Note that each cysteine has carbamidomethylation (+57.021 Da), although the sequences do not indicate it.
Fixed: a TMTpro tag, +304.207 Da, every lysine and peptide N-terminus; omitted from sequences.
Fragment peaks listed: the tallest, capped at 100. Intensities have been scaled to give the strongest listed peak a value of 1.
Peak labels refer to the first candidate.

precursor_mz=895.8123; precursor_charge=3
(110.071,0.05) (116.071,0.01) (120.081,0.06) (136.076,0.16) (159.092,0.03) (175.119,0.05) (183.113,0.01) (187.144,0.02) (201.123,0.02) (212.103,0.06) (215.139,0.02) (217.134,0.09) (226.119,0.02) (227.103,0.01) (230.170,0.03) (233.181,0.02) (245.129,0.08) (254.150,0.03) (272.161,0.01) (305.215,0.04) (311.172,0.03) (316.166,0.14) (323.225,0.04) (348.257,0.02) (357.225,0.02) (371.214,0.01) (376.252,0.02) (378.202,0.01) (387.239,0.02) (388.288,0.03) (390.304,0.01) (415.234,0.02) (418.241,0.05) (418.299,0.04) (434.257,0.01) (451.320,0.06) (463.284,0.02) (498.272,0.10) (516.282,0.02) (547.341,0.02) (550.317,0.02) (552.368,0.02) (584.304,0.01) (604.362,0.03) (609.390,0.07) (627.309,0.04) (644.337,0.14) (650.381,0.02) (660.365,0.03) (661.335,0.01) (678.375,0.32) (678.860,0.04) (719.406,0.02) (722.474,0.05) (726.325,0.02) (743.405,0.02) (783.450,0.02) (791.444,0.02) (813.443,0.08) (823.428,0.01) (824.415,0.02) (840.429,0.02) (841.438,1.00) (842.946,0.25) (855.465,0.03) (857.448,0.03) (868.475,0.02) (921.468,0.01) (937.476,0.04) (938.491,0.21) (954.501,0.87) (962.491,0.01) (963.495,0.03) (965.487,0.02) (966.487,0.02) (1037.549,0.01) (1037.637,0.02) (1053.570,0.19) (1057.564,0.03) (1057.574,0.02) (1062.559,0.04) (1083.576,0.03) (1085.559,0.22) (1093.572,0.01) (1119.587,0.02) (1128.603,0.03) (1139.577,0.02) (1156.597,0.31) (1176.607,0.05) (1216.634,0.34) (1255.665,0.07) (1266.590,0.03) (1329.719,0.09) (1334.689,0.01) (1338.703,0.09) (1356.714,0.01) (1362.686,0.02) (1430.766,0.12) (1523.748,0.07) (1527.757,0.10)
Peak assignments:
y1+ 175.119
y4+ 418.241
y6+ 644.337
y7+ 743.405
y8+ 857.448
y9+ 954.501
y10+ 1053.570
y11+ 1216.634
y12+ 1329.719
y13+ 1430.766
b1+ 376.252
b2+ 463.284
b3+ 550.317
b4+ 678.375
b5+ 841.438
b6+ 938.491
b7+ 1085.559
b8+ 1156.597
b9+ 1255.665
b10+ 1356.714
y6-NH3+ 627.309
y8-NH3+ 840.429
y9-NH3+ 937.476
b4-H2O+ 660.365
b5-H2O+ 823.428
b5-NH3+ 824.415
b6-NH3+ 921.468
b8-NH3+ 1139.577
b10-H2O+ 1338.703
a1+ 348.257
a4+ 650.381
a5+ 813.443
a7+ 1057.564
a8+ 1128.603
VT-H2O internal 183.113
TL-CO internal 187.144
VT internal 201.123
PN internal 212.103
TL internal 215.139
PF-CO internal 217.134
PE internal 227.103
PF internal 245.129
AVT-H2O internal 254.150
AVT internal 272.161
VPN internal 311.172
PFA internal 316.166
TLY internal 378.202
PFAV internal 415.234
PFAVT internal 516.282
F immonium 120.081
Y immonium 136.076
tag ion 305.215
Likeliest peptide: ASSQYPFAVTLYVPNVPEGSVR (prob. 0.99)
Molecular formula: C117[13C]7H190N28[15N]2O36
Share of listed intensity explained: 76%
Backbone bonds with an ion: 18 of 21
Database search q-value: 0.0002
Protein match: RAB GTPase activating protein 1-like (Rabgap1l, A0A8I6AXS5)
Protein positions: 160-181
Species: Rattus norvegicus
Neutral mass: 2684.415 Da

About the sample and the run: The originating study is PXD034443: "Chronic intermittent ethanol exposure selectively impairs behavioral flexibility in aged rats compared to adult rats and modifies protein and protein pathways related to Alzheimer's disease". This one is from Rattus norvegicus. Recorded for this sample: material: hippocampus; time: young adult (8 weeks old at start); tmt mix: ethanol gavage and water gavage rats; fraction: 10. Proteins were proteolysed with trypsin. Run on Q Exactive HF.